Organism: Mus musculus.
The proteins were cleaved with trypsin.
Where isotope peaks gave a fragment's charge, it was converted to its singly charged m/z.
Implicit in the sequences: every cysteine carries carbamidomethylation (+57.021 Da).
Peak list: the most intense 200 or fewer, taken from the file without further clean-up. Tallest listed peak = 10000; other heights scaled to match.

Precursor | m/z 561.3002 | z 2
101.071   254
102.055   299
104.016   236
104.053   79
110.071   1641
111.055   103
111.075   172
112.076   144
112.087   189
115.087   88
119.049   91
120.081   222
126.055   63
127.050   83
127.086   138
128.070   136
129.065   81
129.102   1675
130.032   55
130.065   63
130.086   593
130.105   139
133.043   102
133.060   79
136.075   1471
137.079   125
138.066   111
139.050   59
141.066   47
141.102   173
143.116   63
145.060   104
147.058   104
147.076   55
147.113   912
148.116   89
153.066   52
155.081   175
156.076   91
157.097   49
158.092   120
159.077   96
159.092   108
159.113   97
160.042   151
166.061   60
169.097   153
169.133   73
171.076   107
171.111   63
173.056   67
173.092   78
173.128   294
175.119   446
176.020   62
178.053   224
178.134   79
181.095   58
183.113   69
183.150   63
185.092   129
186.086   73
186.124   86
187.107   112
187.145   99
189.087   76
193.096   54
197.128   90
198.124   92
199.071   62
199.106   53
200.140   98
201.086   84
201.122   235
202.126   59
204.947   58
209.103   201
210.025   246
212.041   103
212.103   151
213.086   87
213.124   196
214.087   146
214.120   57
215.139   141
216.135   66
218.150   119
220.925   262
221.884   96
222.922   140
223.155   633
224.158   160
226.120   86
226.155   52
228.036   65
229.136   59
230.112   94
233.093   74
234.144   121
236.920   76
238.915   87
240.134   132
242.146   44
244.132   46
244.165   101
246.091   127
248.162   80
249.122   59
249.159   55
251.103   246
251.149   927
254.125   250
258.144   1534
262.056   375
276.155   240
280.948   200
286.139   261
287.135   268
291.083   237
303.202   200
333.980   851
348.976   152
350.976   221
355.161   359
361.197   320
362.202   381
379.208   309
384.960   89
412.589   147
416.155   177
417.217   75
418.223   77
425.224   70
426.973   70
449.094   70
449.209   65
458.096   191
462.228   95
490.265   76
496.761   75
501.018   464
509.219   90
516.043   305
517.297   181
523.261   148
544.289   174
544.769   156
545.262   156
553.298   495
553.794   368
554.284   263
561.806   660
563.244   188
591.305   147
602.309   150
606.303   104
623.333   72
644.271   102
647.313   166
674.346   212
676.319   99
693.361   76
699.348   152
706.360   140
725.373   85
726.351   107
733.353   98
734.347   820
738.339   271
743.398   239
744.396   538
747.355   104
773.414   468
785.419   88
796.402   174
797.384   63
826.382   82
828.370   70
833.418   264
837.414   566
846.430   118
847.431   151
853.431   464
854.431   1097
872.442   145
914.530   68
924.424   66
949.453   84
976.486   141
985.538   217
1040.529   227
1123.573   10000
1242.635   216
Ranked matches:
1. HLQPEQIEK (prob. 0.99)
Mass error: -1.6 ppm
Explained intensity: 25%
Backbone bonds with an ion: 5 of 8
Source protein: Dual specificity calcium/calmodulin-dependent 3',5'-cyclic nucleotide phosphodiesterase 1C (Pde1c, Q64338)
Position in protein: 18-26
Neutral mass: 1120.586 Da
Order not shown by the fragments: H1-L2, P4-E5, Q6-I7
Matched peaks:
  101.07 Imm-Q
  102.06 Imm-E
  110.07 Imm-H
  111.08 Imm-H isotope
  129.10 y1-H2O
  130.09 y1-NH3
  147.11 y1
  148.12 y1 isotope
  223.16 a2
  224.16 a2 isotope
  251.15 b2
  258.14 y2-H2O
  276.16 y2
  355.16 internal-QPE
  361.20 b3-H2O
  379.21 b3
  517.30 y4
  743.40 y6
  853.43 y7-H2O
  854.43 y7-NH3